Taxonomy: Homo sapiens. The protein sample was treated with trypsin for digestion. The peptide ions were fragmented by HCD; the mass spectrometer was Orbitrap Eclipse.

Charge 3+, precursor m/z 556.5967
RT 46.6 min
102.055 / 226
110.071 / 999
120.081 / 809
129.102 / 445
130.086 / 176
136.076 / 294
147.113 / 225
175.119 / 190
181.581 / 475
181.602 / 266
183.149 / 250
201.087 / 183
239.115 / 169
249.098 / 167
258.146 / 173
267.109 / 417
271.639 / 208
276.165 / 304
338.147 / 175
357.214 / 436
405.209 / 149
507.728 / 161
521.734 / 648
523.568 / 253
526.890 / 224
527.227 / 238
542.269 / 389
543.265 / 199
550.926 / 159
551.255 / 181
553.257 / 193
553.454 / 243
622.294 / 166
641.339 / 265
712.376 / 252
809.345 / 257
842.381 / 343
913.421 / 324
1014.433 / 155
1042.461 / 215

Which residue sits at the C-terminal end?
R = arginine.

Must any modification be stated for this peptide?
Nope.

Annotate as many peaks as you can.
175.119 y1, 276.165 y2, 405.209 y3, 542.269 y4, 271.639 y4^2, 641.339 y5, 712.376 y6, 267.109 b2, 338.147 b3, 809.345 b7, 249.098 b2-H2O, 239.115 a2, 550.926 precursor-NH3^3, 201.087 int(EA), 102.055 immonium E, 110.071 immonium H, 120.081 immonium F, 551.255 precursor-NH3^3 13C

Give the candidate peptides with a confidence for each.
1. HEALENDFAVHETR - 0.99

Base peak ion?
At m/z 110.071: immonium H, corresponding to the immonium ion of histidine.

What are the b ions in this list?
b2, b3 and b7.

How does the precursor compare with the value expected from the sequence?
The theoretical m/z is 556.5973, which gives an error of -1.0 ppm.